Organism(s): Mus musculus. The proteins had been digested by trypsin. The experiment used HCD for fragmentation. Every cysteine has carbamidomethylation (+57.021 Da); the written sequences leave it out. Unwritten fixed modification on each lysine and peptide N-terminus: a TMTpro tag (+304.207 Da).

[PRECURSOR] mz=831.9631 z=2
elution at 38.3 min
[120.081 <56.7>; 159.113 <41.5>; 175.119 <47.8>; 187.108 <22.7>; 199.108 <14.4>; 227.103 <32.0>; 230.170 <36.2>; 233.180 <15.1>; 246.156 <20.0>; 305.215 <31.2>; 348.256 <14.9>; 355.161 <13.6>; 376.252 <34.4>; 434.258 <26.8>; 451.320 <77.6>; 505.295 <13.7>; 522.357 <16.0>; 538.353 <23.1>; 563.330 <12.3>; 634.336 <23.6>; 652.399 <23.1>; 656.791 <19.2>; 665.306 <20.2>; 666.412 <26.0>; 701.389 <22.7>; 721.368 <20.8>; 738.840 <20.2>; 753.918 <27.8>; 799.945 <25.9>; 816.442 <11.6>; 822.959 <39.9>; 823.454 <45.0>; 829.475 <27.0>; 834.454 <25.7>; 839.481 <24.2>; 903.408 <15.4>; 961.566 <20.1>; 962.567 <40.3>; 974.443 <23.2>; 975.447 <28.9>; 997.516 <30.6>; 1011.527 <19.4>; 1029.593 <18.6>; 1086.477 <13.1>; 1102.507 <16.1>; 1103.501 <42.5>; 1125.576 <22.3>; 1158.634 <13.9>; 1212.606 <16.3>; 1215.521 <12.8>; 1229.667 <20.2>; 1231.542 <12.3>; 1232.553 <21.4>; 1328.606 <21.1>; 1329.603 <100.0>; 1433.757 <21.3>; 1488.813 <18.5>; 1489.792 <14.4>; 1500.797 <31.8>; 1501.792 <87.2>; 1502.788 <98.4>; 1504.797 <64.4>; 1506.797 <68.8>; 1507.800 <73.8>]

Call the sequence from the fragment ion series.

The precursor ion at m/z 831.9631 carries charge 2+, so its neutral mass is 1661.912 Da.

With water plus a proton (19.018) as the starting point, the y ladder from the C-terminus reads:
y1 451.320: +432.302 = K(+304.21)
y2 538.353: +87.033 = S
y3 666.412: +128.059 = Q
y4 829.475: +163.063 = Y
y6 1029.593: +200.118 = a mass that would fit L/I + S, or T + V
y7 1158.634: +129.041 = E
y8 1229.667: +71.033 = A
From the final y ion to the whole peptide (MH+): 433.25 = E with the terminal +304.21

In the b series, reading runs from the N-terminus and begins at a proton (1.007):
b1 434.258: +433.251 = E with the terminal +304.21
b2 505.295: +71.037 = A
b3 634.336: +129.041 = E
b4 721.368: +87.032 = S
b5 834.454: +113.086 = L/I
b6 997.516: +163.062 = Y
b7 1125.576: +128.060 = Q
b8 1212.606: +87.030 = S
MH+ minus water minus the last b ion: 432.30 = K(+304.21)

With a calculated mass of 1661.912 Da, EAESLYQSK is the matched peptide. Note that the steps do not separate L from I.

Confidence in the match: 99%
Ions assigned: cleaved tag (305.215), b1 (434.258), y1 (451.320), b2 (505.295), y2 (538.353), b3 (634.336), y3 (666.412), b4 (721.368), b5-H2O (816.442), prec-H2O²⁺ (822.959), prec-NH3²⁺ (823.454), y4 (829.475), b5 (834.454), b6 (997.516), y6 (1029.593), b7 (1125.576), y7 (1158.634), b8 (1212.606), y8 (1229.667)